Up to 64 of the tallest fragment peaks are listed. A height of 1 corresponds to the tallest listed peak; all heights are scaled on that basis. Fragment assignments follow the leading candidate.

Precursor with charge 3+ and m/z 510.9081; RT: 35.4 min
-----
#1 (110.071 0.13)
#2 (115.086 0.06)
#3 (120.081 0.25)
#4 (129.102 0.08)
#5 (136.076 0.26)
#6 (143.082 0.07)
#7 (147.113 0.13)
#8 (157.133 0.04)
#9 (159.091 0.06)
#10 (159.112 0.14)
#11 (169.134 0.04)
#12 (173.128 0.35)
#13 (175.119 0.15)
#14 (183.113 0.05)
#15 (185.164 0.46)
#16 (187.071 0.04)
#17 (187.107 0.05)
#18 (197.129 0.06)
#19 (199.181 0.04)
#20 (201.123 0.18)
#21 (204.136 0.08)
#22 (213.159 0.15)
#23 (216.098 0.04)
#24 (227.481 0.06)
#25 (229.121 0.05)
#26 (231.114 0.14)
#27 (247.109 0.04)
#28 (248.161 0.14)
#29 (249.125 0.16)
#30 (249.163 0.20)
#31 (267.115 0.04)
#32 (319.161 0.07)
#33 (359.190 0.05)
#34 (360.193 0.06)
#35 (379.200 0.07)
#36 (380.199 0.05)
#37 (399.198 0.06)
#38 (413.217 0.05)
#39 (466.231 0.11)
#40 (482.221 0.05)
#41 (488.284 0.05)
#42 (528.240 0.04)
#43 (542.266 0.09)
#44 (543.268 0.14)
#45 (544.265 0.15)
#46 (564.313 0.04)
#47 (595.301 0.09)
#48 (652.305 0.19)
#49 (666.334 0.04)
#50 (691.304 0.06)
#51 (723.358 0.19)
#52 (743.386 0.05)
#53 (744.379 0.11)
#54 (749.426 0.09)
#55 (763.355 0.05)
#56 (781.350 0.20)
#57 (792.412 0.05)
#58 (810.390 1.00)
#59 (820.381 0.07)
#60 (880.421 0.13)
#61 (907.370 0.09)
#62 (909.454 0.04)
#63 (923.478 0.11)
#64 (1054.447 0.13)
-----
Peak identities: 147.113 -> y1 +K, 399.198 -> y3 +HD, 528.240 -> y4 +E, 691.304 -> y5 +Y, 907.370 -> y7 +TD, 1054.447 -> y8 +F, 129.102 -> y1-H2O, 360.193 -> b3-H2O, 249.163 -> a2, 110.071 -> H immonium, 120.081 -> F immonium, 136.076 -> Y immonium
Rank 1: LYTVFTDYEHDK - high, 99%
Modifications: none | Molecular formula: C71H99N15O23 | Matched intensity: 20% | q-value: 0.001 | From protein: Polyribonucleotide nucleotidyltransferase 1, mitochondrial (PNPT1, A0AAA9T7E7) | Precursor neutral mass: 1529.702 Da | Order taken from the database: L1-V4, T6-D7, H10-D11
Probable co-eluting peptide: VLSGALC(+57.02)FR (2+, m/z 511.78): 175.119 -> y1, 213.159 -> b2, 482.221 -> y3, 595.301 -> y4, 666.334 -> y5, 723.358 -> y6, 810.390 -> y7, 923.478 -> y8

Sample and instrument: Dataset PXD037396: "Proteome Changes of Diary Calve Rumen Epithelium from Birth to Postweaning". The sample was sourced from Bos taurus. Rumen epithelium ground in liquid nitrogen, lysed in urea buffer, reduced, alkylated, acetone precipitated, trypsin digested and C18 desalted. Label-free nanoLC-MS/MS on a C18 column with a Q Exactive HF, data-dependent top-40 HCD. Protein digestion was performed with trypsin. The mass spectrometer used was Q Exactive HF, with HCD as the fragmentation method.